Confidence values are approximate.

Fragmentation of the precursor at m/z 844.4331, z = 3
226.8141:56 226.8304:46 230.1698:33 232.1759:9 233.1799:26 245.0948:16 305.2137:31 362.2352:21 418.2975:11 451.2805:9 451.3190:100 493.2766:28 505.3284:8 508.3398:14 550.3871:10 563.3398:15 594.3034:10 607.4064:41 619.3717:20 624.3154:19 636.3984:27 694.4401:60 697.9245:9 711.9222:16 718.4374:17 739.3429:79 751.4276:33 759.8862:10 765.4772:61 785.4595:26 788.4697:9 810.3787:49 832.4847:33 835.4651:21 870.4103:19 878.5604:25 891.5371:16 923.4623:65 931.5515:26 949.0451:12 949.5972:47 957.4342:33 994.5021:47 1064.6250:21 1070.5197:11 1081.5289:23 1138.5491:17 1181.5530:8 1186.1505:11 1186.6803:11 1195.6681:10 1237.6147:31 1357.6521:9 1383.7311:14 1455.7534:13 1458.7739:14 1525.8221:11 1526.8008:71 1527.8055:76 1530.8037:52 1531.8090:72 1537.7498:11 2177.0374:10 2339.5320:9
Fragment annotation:
870.4103: y7
957.4342: y8
1070.5197: y9
505.3284: b2
619.3717: b3
718.4374: b4
832.4847: b5
931.5515: b6
1181.5530: y10-NH3
305.2137: tag ion
Proposed peptide: (+304.21)-SINVNVPM(+15.99)ASQISPSYFNSR
Estimated probability: 0.90
Modifications: a TMTpro tag on the N-terminus and oxidation on M8; Formula: C104[13C]7H176N28[15N]2O35S; Theoretical neutral mass: 2530.2811 Da; Matched intensity: 12%; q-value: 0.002; Protein match: Phospholipase D family protein (Bd1516, Q6MMV7); Protein's organism: Bdellovibrio bacteriovorus; Precursor neutral mass: 2530.277 Da; Order not shown by the fragments: S1-I2, P7-Q11, P14-R20
Probably co-isolated: (+304.21)-GMMDAIASGVK(+304.21), 2+, precursor 844.47. Ions: y1 451.3190, b2 493.2766, y2 550.3871, y3 607.4064, b3 624.3154, y4 694.4401, b4 739.3429, y5 765.4772, b5 810.3787, y6 878.5604, b6 923.4623, y7 949.5972, b7 994.5021, y8 1064.6250, b8 1081.5289, b9 1138.5491, y9 1195.6681, b10 1237.6147

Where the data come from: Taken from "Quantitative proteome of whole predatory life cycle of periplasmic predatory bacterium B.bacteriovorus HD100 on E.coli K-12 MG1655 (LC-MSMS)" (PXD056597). Source species: Bdellovibrio bacteriovorus HD100. The sample: strain: HD100 and K-12 MG1655; material: cell pellet; genotype: wild type; medium: Ca/HEPES buffer. Digestion enzyme: trypsin. Acquisition was done on Orbitrap Fusion Lumos.